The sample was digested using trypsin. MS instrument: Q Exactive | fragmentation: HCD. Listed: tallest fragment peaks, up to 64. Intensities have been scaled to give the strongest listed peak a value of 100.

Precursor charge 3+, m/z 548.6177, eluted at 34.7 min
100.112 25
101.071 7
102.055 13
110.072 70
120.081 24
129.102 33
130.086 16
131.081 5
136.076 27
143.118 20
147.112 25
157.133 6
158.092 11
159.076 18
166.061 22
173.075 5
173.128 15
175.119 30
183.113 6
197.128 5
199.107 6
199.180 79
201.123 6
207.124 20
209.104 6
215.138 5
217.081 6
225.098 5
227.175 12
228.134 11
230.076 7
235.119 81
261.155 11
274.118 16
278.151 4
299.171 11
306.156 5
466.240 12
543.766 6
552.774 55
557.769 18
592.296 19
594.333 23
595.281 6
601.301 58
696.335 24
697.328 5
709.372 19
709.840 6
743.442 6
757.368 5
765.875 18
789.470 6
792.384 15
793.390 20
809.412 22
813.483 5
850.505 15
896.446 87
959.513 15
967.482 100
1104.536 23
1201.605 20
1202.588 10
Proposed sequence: ILSEPHASLTEQYR
Probability: 99%
Runners-up: none
PTMs: none | Chemical formula: C72H114N20O24 | Calculated monoisotopic mass: 1642.8315 Da | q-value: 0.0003
Assignments:
101.071 immonium Q
102.055 immonium E
110.072 immonium H
131.081 int(AS-CO)
136.076 immonium Y
158.092 y1-NH3+
159.076 int(AS)
173.128 int(LS-CO)
175.119 y1+
183.113 int(LS-H2O)
197.128 int(LT-H2O)
199.180 a2+
201.123 int(LS)
207.124 int(PH-CO)
209.104 int(HA)
215.138 int(LT)
217.081 int(SE)
227.175 b2+
235.119 int(PH)
306.156 int(PHA)
466.240 y3+
543.766 y9-H2O++
552.774 y9++
592.296 y10-H2O++
595.281 y4+
601.301 y10++
696.335 y5+
757.368 y13-NH3++
765.875 y13++
792.384 y6-NH3+
809.412 y6+
896.446 y7+
967.482 y8+
1104.536 y9+
1201.605 y10+